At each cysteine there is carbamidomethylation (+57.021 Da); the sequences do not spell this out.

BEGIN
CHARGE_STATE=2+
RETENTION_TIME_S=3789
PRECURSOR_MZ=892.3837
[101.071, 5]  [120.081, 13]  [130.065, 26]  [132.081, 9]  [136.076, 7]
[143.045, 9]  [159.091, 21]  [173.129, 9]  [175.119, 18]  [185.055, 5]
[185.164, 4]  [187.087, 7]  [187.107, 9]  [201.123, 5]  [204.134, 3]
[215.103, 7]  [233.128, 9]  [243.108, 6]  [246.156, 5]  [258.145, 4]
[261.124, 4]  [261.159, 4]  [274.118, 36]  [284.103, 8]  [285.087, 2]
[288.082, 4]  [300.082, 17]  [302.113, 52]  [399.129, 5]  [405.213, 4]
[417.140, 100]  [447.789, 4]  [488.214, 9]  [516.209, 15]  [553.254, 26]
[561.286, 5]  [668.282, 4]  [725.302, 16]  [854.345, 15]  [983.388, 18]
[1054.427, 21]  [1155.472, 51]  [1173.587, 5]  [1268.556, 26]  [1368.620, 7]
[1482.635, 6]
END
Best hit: DWDVITAEEGDCFAR
Match probability: 0.99
Mods: only the fixed ones
Precursor error: +0.5 ppm
Explained intensity: 74%
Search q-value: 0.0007
Source protein: NAD(P)H-quinone oxidoreductase subunit H (ndhH, Q31ME6)
Location: 247-261
Species: Synechococcus elongatus
Cleavage: one end was not made by the enzyme
Peak labels: y_1 at 175.119 | y_2 at 246.156 | y_4 at 553.254 | y_5 at 668.282 | y_6 at 725.302 | y_7 at 854.345 | y_8 at 983.388 | y_9 at 1054.427 | y_10 at 1155.472 | y_11 at 1268.556 | b_2 at 302.113 | b_3 at 417.140 | b_4 at 516.209 | b_2-18 at 284.103 | b_3-18 at 399.129 | a_2 at 274.118 | a_4 at 488.214 | int. DV-28 at 187.107 | int. DV at 215.103 | imm(F) at 120.081 | imm(W) at 159.091

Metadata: Sample organism: Synechococcus elongatus PCC 7942 = FACHB-805. Experimental condition: strain: PCC 7942; material: isolated thylakoid membranes; genotype: wild type; medium: BG11; treatment: growth light (40 µmol photons m-2 s-1); time: 14 days. Peptides were generated by digestion with trypsin. What were the spectra measured on? Q Exactive.